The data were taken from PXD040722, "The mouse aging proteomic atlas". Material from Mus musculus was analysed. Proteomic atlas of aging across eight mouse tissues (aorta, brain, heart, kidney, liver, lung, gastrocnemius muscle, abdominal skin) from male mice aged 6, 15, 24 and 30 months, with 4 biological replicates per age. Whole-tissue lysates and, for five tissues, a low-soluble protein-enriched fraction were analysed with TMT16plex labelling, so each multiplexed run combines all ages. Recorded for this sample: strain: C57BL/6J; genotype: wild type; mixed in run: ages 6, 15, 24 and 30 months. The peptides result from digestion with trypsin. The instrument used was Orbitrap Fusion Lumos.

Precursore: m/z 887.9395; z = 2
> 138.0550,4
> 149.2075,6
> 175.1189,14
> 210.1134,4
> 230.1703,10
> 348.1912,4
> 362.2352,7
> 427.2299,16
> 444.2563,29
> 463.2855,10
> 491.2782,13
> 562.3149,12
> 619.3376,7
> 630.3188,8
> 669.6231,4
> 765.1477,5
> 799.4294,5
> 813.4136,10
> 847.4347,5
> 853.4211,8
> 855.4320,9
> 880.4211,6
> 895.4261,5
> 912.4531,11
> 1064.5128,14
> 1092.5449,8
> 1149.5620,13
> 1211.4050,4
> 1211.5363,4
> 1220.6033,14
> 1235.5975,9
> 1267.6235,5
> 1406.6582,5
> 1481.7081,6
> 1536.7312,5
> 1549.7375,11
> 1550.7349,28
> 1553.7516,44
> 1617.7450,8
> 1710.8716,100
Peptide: (tmtpro)-GEAGPM(ox)GPQGEP(ox)GVR, tentative, 60%; alternatively (tmtpro)-GEAGP(ox)MGPQGEP(ox)GVR, speculative, 15%
Marked peaks for the first candidate: 175.1189 = y1+ | 362.2352 = b1+ | 427.2299 = y4-NH3+ | 444.2563 = y4+ | 463.2855 = a2+ | 491.2782 = b2+ | 562.3149 = b3+ | 619.3376 = b4+ | 630.3188 = y6+ | 799.4294 = b6-CH4SO+ | 855.4320 = y8+ | 895.4261 = y9-NH3+ | 912.4531 = y9+ | 1092.5449 = y11-CH4SO+ | 1149.5620 = y12-CH4SO+ | 1220.6033 = y13-CH4SO+ | 1267.6235 = b11-CH4SO+